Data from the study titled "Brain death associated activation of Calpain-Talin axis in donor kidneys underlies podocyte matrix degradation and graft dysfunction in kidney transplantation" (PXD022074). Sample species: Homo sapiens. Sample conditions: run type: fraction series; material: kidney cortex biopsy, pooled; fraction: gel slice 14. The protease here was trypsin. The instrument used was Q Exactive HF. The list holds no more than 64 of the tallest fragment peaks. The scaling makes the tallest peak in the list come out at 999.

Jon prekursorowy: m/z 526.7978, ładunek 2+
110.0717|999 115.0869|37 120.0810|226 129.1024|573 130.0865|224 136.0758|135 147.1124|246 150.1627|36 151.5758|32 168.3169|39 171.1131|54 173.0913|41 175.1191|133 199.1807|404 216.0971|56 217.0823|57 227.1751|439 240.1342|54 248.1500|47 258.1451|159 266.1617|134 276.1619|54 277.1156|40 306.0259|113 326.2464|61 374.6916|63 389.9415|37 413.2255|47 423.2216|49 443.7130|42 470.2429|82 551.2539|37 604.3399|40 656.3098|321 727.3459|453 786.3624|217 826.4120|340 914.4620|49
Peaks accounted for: 175.1191 -> y1 | 276.1619 -> y2 | 413.2255 -> y3 | 470.2429 -> y4 | 656.3098 -> y6 | 727.3459 -> y7 | 826.4120 -> y8 | 227.1751 -> b2 | 326.2464 -> b3 | 199.1807 -> a2 | 171.1131 -> int VA | 110.0717 -> immonium H
Likeliest peptide: LLVAGEGHTR
Match probability: 0.99
Next best: n/a
Elemental formula: C45H77N15O14
Calculated monoisotopic mass: 1051.5774 Da
Share of listed intensity explained: 55%
Bonds covered: 7 of 9
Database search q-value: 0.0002
Protein match: Alanine aminotransferase 1 (GPT, P24298)
Order not fixed by the main ion series: G5-E6